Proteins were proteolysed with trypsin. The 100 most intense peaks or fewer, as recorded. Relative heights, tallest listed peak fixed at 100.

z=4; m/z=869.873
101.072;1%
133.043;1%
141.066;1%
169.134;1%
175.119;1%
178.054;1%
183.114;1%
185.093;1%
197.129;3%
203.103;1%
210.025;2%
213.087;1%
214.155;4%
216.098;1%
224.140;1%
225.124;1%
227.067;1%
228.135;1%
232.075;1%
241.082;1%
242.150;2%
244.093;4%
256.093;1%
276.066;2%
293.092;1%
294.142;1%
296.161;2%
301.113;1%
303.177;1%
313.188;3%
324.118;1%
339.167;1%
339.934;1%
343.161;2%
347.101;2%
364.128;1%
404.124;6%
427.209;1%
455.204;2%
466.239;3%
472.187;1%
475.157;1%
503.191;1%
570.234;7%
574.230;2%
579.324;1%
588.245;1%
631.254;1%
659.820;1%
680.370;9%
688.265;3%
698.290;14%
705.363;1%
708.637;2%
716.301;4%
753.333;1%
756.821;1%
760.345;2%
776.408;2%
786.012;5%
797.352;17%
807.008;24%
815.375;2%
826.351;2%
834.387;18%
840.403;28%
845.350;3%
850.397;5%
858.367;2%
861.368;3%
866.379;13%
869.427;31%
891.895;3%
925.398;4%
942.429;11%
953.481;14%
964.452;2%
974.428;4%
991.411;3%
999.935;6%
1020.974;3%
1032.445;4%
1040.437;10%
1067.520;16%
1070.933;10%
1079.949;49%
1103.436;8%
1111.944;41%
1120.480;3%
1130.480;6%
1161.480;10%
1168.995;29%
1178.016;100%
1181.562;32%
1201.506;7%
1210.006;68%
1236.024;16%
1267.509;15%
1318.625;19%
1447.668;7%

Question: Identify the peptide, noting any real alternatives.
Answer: QLAC(+57.02)DQVQDPVC(+57.02)DTDHM(+15.99)EHNNLC(+57.02)TLYQR [98%]

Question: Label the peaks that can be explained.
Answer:
101.07  a1
133.04  imm C(cam)
169.13  int. PV-28
175.12  y1
197.13  int. PV
213.09  int. DP
214.16  a2
216.10  int. DQ-28
224.14  b2-18
225.12  b2-17
228.14  int. QV
232.08  int. AC(+57.02)
242.15  b2
244.09  int. DQ
276.07  int. C(+57.02)D
296.16  b3-17
303.18  y2
313.19  b3
343.16  int. DQV
347.10  int. AC(+57.02)D
404.12  int. C(+57.02)DQ
455.20  b4-18
466.24  y3
472.19  int. DPVC(+57.02)
475.16  int. AC(+57.02)DQ
503.19  int. C(+57.02)DQV
570.23  b5-18
579.32  y4
588.25  b5
659.82  y10^2+
680.37  y5
698.29  b6-18
716.30  b6
797.35  b7-18
807.01  y19^3+
815.38  b7
834.39  y13-64^2+
840.40  y6
845.35  y20^3+
866.38  y13^2+
925.40  b8-18
953.48  y7
974.43  y15^2+
1040.44  b9-18
1067.52  y8
1070.93  b18-18^2+
1079.95  b18^2+
1103.44  y17-17^2+
1111.94  y17^2+
1161.48  y18^2+
1178.02  y19-64^2+
1181.56  y9
1201.51  y19-17^2+
1210.01  y19^2+
1267.51  y20^2+
1318.63  y10
1447.67  y11

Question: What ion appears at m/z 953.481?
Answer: Peak m/z 953.481 -> y7: the last 7 residues (LCTLYQR), charge 1+.